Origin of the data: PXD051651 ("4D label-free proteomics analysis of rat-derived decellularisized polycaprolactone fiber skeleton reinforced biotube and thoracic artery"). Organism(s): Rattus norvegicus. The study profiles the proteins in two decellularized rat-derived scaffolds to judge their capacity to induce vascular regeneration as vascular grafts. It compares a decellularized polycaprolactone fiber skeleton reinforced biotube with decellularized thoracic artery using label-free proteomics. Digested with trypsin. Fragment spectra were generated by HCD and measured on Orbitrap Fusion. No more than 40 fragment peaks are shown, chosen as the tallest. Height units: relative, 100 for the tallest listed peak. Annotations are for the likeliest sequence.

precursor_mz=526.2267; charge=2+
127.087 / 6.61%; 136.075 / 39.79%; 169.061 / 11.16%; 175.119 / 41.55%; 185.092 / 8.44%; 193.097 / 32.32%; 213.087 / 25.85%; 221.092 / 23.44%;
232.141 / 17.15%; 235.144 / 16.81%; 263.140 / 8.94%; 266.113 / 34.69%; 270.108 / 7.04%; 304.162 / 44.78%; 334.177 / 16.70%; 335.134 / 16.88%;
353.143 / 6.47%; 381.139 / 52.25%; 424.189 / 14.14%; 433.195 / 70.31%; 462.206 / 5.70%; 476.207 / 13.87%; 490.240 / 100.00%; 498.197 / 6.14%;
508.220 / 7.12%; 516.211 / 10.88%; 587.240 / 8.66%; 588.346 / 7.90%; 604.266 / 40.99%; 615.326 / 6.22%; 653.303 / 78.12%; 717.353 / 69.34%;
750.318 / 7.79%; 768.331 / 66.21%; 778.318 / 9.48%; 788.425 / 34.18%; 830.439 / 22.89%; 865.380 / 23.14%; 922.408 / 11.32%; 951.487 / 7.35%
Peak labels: y1 at 175.119, y2 at 304.162, y3 at 490.240, y4 at 653.303, y5 at 768.331, y6 at 865.380, y6^2 at 433.195, y7 at 922.408, y5-18 at 750.318, y6-18^2 at 424.189, b2-18 at 169.061, b3-18 at 266.113, b4-18 at 381.139, internal PD-28 at 185.092, internal PD at 213.087, internal GPD at 270.108, immonium Y at 136.075
Interpretation: EGPDYWER
Reliability: very strong
Modifications: none
Formula: C47H62N12O16
Calculated monoisotopic mass: 1050.4407 Da
Matched intensity: 62%
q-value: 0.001
Order not shown by the fragments: none
Another precursor seems to contribute: GYILQEDGR, 2+, precursor 525.76. Ions: b2 at 221.092, y2 at 232.141, b3 at 334.177, y4 at 476.207, y5 at 604.266, y6 at 717.353, y7 at 830.439